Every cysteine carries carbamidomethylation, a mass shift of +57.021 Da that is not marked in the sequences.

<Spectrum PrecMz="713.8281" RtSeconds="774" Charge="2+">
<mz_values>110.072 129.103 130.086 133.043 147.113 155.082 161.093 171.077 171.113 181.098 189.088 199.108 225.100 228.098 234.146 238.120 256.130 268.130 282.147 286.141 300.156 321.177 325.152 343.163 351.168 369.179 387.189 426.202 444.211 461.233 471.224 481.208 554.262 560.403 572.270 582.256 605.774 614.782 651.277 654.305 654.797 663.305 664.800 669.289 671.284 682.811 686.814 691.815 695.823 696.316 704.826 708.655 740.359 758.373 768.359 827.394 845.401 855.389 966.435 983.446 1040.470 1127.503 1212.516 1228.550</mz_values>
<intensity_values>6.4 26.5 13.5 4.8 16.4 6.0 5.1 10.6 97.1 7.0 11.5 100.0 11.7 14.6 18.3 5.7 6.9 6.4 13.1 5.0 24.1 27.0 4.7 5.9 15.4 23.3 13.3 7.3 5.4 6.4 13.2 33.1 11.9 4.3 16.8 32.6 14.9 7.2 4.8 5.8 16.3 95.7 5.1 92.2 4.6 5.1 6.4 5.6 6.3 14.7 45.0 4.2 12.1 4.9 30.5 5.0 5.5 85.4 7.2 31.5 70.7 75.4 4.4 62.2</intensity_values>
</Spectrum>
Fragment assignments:
129.10 y(1)-H2O
130.09 y(1)-NH3
133.04 C(cam) immonium
147.11 y(1)
161.09 internal TS-CO
171.08 internal TS-H2O
171.11 a(2)
181.10 b(2)-H2O
189.09 internal TS
199.11 b(2)
234.15 y(2)
268.13 internal PTS-H2O
282.15 b(3)-H2O
286.14 internal PTS
300.16 b(3)
321.18 y(3)
343.16 internal PTSG
369.18 b(4)-H2O
387.19 b(4)
426.20 b(5)-H2O
444.21 b(5)
471.22 internal PTSGQ
481.21 y(4)
554.26 b(6)-H2O
572.27 b(6)
582.26 y(5)
605.77 y(12)-H2O++
614.78 y(12)++
651.28 y(6)-H2O
654.31 y(13)-H2O++
654.80 y(13)-NH3++
663.31 y(13)++
669.29 y(6)
704.83 precursor-H2O++
740.36 b(8)-H2O
758.37 b(8)
768.36 y(7)
827.39 b(9)-H2O
845.40 b(9)
855.39 y(8)
983.45 y(9)
1040.47 y(10)
1127.50 y(11)
1228.55 y(12)
Ranked matches:
* TPTSGQSVSTCSSK (confidence 99%)
Error: +0.8 ppm | Cleavages seen: 13 of 13 | From protein: UPF0711 protein C18orf21 (C18orf21, Q32NC0) | Location: 165-178 | Protein's organism: Homo sapiens | Neutral mass: 1425.642 Da | Residues the ladder does not order: none

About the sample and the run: The sample originates from Homo sapiens. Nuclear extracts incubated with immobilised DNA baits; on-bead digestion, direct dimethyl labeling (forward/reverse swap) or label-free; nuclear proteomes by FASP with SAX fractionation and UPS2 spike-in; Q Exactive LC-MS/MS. Sample details: treatment: SP1 motif DNA; method: label-free; reduction/alkylation: DTT and iodoacetamide. Digest: trypsin. Fragmented using HCD.